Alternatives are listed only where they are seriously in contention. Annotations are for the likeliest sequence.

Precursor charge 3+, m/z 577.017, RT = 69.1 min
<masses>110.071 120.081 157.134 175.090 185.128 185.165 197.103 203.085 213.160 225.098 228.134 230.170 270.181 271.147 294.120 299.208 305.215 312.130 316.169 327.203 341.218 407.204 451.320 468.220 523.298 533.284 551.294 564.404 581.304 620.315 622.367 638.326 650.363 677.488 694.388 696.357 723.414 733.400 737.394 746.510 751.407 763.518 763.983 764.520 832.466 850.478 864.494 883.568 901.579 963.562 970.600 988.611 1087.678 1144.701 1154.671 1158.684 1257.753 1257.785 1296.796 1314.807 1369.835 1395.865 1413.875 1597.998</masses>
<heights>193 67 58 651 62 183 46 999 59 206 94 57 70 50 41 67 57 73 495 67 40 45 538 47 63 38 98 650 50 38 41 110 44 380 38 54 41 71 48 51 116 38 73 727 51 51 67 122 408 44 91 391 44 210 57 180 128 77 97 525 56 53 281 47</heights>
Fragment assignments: 451.32 = y1 +K[+304.2071], 564.40 = y2 +L, 677.49 = y3 +I, 764.52 = y4 +S, 901.58 = y5 +H, 988.61 = y6 +S, 1087.68 = y7 +V, 1144.70 = y8 +G, 1257.79 = y9 +L, 1314.81 = y10 +G, 1413.88 = y11 +V, 763.98 = y12²⁺ +L, 1598.00 = y13 +A, 203.09 = b2 +MA, 316.17 = b3 +L, 746.51 = y4-H2O, 883.57 = y5-H2O, 970.60 = y6-H2O, 1296.80 = y10-H2O, 1395.87 = y11-H2O, 175.09 = a2, 157.13 = internal AL-CO, 185.13 = internal AL, 185.17 = internal LV-CO, 197.10 = internal SH-CO, 213.16 = internal LV, 225.10 = internal SH, 228.13 = internal GLG, 270.18 = internal LVG, 294.12 = internal SHS-H2O, 312.13 = internal SHS, 327.20 = internal VGLG, 341.22 = internal ALVG, 110.07 = Imm-H, 305.22 = tag ion
Putative IDs: {"MALVGLGVSHSILK[+304.2071]": 0.99}
Modified residues: a TMTpro tag on K14 | Monoisotopic mass: 1728.0293 Da | Taxon: Rattus norvegicus | Precursor neutral mass: 1728.029 Da | Stretches of unproven order: none

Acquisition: Biological source: Rattus norvegicus. Sample conditions: material: hippocampus; time: young adult (8 weeks old at start); tmt mix: ethanol gavage and water gavage rats; fraction: 15. Proteins were digested with trypsin. The instrument was Q Exactive HF.